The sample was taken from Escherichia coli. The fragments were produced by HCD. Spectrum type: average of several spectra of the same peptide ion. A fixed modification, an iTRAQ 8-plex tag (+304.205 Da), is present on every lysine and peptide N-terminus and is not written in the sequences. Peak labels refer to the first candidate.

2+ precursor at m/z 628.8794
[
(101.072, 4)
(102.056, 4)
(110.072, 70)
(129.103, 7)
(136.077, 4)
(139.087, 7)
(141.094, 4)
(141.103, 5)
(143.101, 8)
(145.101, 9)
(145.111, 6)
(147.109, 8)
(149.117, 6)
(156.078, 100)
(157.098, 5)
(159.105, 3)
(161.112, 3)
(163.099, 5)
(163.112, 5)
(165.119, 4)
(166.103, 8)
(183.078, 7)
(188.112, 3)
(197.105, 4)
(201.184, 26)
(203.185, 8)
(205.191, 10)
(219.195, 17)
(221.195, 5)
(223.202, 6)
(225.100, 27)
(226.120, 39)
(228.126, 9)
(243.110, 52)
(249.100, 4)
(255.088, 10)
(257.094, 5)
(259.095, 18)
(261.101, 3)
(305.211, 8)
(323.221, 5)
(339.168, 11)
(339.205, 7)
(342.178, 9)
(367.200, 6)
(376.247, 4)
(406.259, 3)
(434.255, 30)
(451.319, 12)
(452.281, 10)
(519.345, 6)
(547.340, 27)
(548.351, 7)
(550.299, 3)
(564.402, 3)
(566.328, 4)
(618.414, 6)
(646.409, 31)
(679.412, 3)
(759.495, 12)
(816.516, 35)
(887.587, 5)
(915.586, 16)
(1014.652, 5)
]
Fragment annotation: y_1 +H at 156.078, y_2 +S at 243.110, y_3 +V at 342.178, b_1 +E at 434.255, b_2 +L at 547.340, b_3 +V at 646.409, b_4 +L at 759.495, b_5 +G at 816.516, b_6 +V at 915.586, b_7 +V at 1014.652, y_2-H2O at 225.100, a_1 at 406.259, a_2 at 519.345, a_3 at 618.414, a_6 at 887.587, internal GV-CO at 129.103, internal GV at 157.098, imm(E) at 102.056, imm(H) at 110.072, tag ion at 305.211, b_2 13C at 548.351
What it could be:
1. ELVLGVVSH	near certain, 99%
Formula: C50[13C]7H97N14[15N]O16 | Explained intensity: 59% | Bonds covered: 8 of 8 | Source protein: Chaperone protein ClpB (clpB, P63284)